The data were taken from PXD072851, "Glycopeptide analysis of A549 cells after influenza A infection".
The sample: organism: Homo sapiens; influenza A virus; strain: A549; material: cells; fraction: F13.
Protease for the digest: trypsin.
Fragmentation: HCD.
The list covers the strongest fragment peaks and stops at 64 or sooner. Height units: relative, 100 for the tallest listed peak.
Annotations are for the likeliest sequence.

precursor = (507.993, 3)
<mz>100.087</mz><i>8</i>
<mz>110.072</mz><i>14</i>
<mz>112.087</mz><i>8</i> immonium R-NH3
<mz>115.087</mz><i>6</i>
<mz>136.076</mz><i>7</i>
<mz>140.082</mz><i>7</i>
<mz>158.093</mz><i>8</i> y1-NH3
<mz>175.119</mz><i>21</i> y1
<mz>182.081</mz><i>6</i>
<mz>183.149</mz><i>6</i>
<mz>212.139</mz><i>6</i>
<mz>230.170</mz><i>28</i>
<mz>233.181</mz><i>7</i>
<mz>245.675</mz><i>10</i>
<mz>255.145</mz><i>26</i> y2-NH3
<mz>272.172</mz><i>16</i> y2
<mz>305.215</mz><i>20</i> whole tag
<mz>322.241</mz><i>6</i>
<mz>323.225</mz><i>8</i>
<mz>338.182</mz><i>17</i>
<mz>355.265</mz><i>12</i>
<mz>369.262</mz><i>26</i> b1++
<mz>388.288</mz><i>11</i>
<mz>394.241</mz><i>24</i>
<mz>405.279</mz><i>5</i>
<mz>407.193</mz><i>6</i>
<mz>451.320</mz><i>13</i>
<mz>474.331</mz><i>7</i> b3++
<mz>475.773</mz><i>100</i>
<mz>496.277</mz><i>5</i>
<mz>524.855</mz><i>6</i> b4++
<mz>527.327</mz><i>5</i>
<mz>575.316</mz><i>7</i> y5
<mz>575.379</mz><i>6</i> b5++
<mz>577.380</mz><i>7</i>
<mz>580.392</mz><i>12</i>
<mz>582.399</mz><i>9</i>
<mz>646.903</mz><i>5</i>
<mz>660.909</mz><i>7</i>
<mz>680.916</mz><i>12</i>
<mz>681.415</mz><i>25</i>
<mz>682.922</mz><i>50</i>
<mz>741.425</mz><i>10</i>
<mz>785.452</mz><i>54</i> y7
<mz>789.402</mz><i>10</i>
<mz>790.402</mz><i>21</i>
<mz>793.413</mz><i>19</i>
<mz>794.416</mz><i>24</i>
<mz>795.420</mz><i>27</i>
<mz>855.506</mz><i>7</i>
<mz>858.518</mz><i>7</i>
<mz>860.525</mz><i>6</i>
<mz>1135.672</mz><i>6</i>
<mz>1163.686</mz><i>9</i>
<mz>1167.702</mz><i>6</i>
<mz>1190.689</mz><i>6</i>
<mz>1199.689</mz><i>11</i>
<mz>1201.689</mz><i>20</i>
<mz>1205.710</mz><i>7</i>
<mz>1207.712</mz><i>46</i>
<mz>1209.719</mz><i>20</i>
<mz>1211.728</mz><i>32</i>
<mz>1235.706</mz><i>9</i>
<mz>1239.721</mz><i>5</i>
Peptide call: (+304.21)-K(+304.21)PLTTTPR
Match confidence: 0.99
Next best: none
Backbone bonds with an ion: 6 of 7 | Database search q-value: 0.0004 | Protein: Ribosomal RNA processing protein 1 homolog B (RRP1B, Q14684) | Residues: 742-749 | Taxon: Homo sapiens | Precursor neutral mass: 1520.957 Da